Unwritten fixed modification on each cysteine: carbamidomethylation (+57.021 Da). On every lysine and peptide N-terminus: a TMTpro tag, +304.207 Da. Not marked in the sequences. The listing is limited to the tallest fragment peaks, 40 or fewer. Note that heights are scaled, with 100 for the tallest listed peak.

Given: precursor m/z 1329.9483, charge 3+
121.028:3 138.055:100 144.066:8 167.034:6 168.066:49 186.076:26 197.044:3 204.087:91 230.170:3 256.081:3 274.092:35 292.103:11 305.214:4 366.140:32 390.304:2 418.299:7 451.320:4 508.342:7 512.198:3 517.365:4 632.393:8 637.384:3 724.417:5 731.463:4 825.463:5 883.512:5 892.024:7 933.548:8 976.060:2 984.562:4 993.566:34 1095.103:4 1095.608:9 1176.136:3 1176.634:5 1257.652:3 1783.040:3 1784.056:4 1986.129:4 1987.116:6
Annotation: 138.055 (oxonium HexNAc fragment), 204.087 (oxonium HexNAc), 168.066 (oxonium HexNAc-2H2O), 274.092 (oxonium NeuAc-H2O), 993.566 (Y1++), 366.140 (oxonium HexHexNAc), 186.076 (oxonium HexNAc-H2O), 292.103 (oxonium NeuAc), 1095.608 (Y2++ M+1), 144.066 (oxonium HexNAc fragment), 632.393 (b(3)), 508.342 (y(2)), 418.299 (b(1)), 892.024 (Y0++), 1987.116 (Y1 M+1), 724.417 (y(4)), 1176.634 (Y3++ M+1), 825.463 (y(5)), 1095.103 (Y2++), 451.320 (y(1)), 731.463 (b(4)), 1784.056 (Y0 M+1), 517.365 (b(2)), 1986.129 (Y1), 305.214 (whole tag), 1783.040 (Y0), 637.384 (y(3)), 1176.136 (Y3++), 390.304 (a(1))
Possible identities: {"IVDVNLTSEGK, glycosylated (about 2205 Da of glycan, composition uncertain)": 0.90}

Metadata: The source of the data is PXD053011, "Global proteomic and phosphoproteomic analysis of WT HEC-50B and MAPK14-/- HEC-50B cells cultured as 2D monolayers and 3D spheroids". The sample under study is from Homo sapiens. Recorded for this sample: strain: HEC-50B; material: cells; time: 12 days culture; extract: phosphopeptides (Fe-NTA enrichment); mixed conditions: wild type and MAPK14 knockout, 2D monolayer and 3D spheroid; fraction: 1. The enzyme used for digestion was trypsin. The instrument was Orbitrap Exploris 480, and the fragmentation method was HCD.